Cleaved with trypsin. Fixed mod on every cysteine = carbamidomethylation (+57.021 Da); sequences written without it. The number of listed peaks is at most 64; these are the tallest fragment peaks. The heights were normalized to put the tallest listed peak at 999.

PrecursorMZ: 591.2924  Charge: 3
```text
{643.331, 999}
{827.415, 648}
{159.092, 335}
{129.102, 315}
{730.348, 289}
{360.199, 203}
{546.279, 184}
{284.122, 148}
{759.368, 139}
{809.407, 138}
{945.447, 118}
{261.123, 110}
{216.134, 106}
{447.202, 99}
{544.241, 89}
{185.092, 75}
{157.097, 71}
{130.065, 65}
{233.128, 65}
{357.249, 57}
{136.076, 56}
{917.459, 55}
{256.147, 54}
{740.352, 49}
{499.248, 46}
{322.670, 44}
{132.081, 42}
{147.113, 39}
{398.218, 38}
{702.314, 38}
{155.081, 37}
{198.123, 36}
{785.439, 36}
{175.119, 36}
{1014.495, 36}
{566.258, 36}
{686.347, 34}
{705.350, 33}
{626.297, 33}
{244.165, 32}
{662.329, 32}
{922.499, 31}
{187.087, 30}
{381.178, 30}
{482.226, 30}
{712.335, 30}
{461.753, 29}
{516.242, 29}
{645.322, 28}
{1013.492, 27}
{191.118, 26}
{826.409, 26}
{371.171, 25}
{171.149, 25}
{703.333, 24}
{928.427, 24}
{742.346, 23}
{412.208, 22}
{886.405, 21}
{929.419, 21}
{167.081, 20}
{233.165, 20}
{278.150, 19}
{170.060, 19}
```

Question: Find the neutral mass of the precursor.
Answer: The calculation (m/z − 1.00728) × 3 returns 1770.855 Da.

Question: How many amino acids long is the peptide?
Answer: Residue count: 16.

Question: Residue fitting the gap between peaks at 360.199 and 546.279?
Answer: The spacing comes out at 186.080. That corresponds to tryptophan (W), residue mass 186.079.

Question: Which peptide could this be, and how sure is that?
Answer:
* SKPGEPYWPSPWGAGR [0.98]

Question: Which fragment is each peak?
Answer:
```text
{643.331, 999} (y6)
{827.415, 648} (y8)
{159.092, 335} (immonium W)
{129.102, 315} (n/a)
{730.348, 289} (y13²⁺)
{360.199, 203} (y4)
{546.279, 184} (y5)
{284.122, 148} (internal-PGE)
{759.368, 139} (b7)
{809.407, 138} (y8-H2O)
{945.447, 118} (b8)
{261.123, 110} (internal-PY)
{216.134, 106} (b2)
{447.202, 99} (internal-PYW)
{544.241, 89} (internal-PGEPY)
{185.092, 75} (internal-PS)
{157.097, 71} (b3²⁺)
{130.065, 65} (n/a)
{233.128, 65} (internal-PY-CO)
{357.249, 57} (n/a)
{136.076, 56} (immonium Y)
{917.459, 55} (n/a)
{256.147, 54} (n/a)
{740.352, 49} (n/a)
{499.248, 46} (b5)
{322.670, 44} (n/a)
{132.081, 42} (n/a)
{147.113, 39} (n/a)
{398.218, 38} (n/a)
{702.314, 38} (n/a)
{155.081, 37} (internal-PG)
{198.123, 36} (b2-H2O)
{785.439, 36} (n/a)
{175.119, 36} (y1)
{1014.495, 36} (n/a)
{566.258, 36} (n/a)
{686.347, 34} (n/a)
{705.350, 33} (n/a)
{626.297, 33} (n/a)
{244.165, 32} (n/a)
{662.329, 32} (n/a)
{922.499, 31} (n/a)
{187.087, 30} (n/a)
{381.178, 30} (internal-PGEP)
{482.226, 30} (b5-NH3)
{712.335, 30} (n/a)
{461.753, 29} (n/a)
{516.242, 29} (n/a)
{645.322, 28} (n/a)
{1013.492, 27} (y9)
{191.118, 26} (n/a)
{826.409, 26} (n/a)
{371.171, 25} (internal-WPS)
{171.149, 25} (n/a)
{703.333, 24} (n/a)
{928.427, 24} (b8-NH3)
{742.346, 23} (b7-NH3)
{412.208, 22} (n/a)
{886.405, 21} (n/a)
{929.419, 21} (n/a)
{167.081, 20} (internal-PS-H2O)
{233.165, 20} (n/a)
{278.150, 19} (n/a)
{170.060, 19} (n/a)
```

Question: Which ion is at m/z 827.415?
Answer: m/z 827.415 represents y8, namely the last 8 residues (PSPWGAGR), charge 1+.

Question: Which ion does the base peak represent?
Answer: m/z 643.331 is assigned as y6, that is, the last 6 residues (PWGAGR), charge 1+.

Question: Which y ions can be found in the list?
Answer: y1, y4, y5, y6, y8, y9 and y13.